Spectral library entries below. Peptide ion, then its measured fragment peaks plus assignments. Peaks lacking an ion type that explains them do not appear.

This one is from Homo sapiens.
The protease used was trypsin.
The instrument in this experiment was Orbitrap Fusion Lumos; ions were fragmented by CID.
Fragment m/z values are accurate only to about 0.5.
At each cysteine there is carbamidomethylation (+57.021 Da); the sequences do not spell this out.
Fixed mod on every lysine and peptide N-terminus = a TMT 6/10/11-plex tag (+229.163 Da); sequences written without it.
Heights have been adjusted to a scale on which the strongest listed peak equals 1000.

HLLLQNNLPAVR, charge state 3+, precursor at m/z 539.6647
• 297.20 — 89 b3 2+
• 353.78 — 181 b4 2+
• 417.85 — 494 b5 2+
• 442.27 — 1000 y4
• 443.26 — 104 y4 iso1
• 456.31 — 150 y8 2+
• 474.67 — 321 b6 2+
• 480.32 — 151 b2
• 512.86 — 285 y9 2+
• 531.87 — 512 b7 2+
• 533.85 — 315 precursor-H2O 3+
• 555.35 — 288 y5
• 579.83 — 224 b8-NH3 2+ or b8-H2O 2+
• 588.32 — 783 b8 2+
• 593.37 — 395 b3
• 669.35 — 189 y6
• 672.46 — 71 b10 2+
• 706.44 — 265 b4
• 721.98 — 102 b11 2+
• 766.41 — 80 y7-NH3
• 783.47 — 335 y7
• 834.59 — 91 b5
• 894.46 — 75 y8-NH3
• 911.49 — 80 y8
Confidence: secure

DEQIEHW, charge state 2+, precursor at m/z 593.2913
• 324.14 — 66 y2-H2O
• 342.13 — 225 y2
• 345.22 — 38 b1
• 453.17 — 29 y3-H2O
• 471.09 — 63 y3
• 474.28 — 52 b2
• 475.37 — 22 b2 iso1
• 491.24 — 1000 b6 2+
• 584.31 — 217 y4 or b3-H2O
• 602.35 — 94 b3
• 687.40 — 21 a4
• 712.39 — 21 y5
• 715.38 — 200 b4
• 816.45 — 33 a5
• 841.47 — 22 y6
• 844.41 — 934 b5
• 845.30 — 39 b5 iso1
• 981.50 — 77 b6
• 982.50 — 15 b6 iso1
Confidence: secure

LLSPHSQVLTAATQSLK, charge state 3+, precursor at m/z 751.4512
• 376.23 — 769 y1
• 487.62 — 106 b7-H2O 2+
• 489.33 — 424 y2
• 496.86 — 204 b7 2+
• 546.39 — 1000 b8 2+
• 576.37 — 501 y3
• 602.83 — 564 b9 2+
• 644.40 — 724 b10-H2O 2+
• 653.34 — 245 b10 2+
• 687.36 — 117 y4-NH3
• 688.92 — 435 b11 2+
• 704.40 — 399 y4
• 715.61 — 182 b12-H2O 2+
• 724.50 — 880 b12 2+
• 766.02 — 288 b13-H2O 2+
• 774.96 — 342 b13 2+
• 805.53 — 404 y5
• 830.12 — 292 b14-H2O 2+
• 839.00 — 557 b14 2+
• 858.52 — 138 y6-H2O
• 873.59 — 261 b15-H2O 2+
• 876.53 — 509 y6
• 930.13 — 605 b16-H2O 2+
• 939.12 — 577 b16 2+
• 947.45 — 196 y7
• 1048.59 — 243 y8
• 1161.64 — 116 y9
Confidence: secure